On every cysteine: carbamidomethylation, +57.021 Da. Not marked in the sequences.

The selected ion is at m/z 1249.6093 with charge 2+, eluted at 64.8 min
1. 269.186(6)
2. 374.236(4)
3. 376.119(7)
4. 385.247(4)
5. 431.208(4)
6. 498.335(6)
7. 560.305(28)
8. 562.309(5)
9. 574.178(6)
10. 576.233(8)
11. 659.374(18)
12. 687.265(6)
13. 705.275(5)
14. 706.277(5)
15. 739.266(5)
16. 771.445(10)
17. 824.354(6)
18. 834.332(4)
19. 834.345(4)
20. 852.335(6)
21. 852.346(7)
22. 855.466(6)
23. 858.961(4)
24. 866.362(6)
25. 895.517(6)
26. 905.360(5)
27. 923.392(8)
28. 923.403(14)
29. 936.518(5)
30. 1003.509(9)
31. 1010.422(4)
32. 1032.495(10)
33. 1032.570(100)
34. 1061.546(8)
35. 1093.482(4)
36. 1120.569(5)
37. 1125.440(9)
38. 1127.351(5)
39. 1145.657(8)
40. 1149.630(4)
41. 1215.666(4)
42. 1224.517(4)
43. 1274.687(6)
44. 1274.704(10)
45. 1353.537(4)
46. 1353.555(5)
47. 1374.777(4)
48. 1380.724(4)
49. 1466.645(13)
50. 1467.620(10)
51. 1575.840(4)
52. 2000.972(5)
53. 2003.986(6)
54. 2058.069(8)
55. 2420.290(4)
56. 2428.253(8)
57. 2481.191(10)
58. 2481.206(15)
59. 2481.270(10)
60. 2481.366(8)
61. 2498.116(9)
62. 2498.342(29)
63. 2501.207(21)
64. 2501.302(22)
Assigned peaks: y3 374.24, y5 560.31, y6 659.37, y9 1032.57, y10 1145.66, y11 1274.70, y14 1575.84, b3 376.12, b5 576.23, b6 705.28, b7 852.35, b8 923.39, b9 1010.42, b10 1125.44, b11 1224.52, b12 1353.56, b13 1466.65, b6-H2O 687.27, b7-H2O 834.33, b8-H2O 905.36, a7 824.35
Leading candidate: MDELSEFASDVEIPYLVGENIK, 0.99
Formula: C111H172N24O39S
Calculated monoisotopic mass: 2497.1934 Da
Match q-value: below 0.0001
From protein: Transcription termination/antitermination protein NusG (nusG, A0A3M7L621)
Location: 113-134
Precursor neutral mass: 2497.204 Da
Order taken from the database: M1-E3, L4-S5, P14-L16, G18-E19, N20-K22

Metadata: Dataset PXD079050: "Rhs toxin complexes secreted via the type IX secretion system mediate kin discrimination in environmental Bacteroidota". The sample was sourced from Chryseobacterium nematophagum. Conditions of this sample: material: culture supernatant (secreted proteins); genotype: wild type; time: overnight culture; extract: TCA precipitation. Protease for the digest: trypsin. Recorded on timsTOF HT.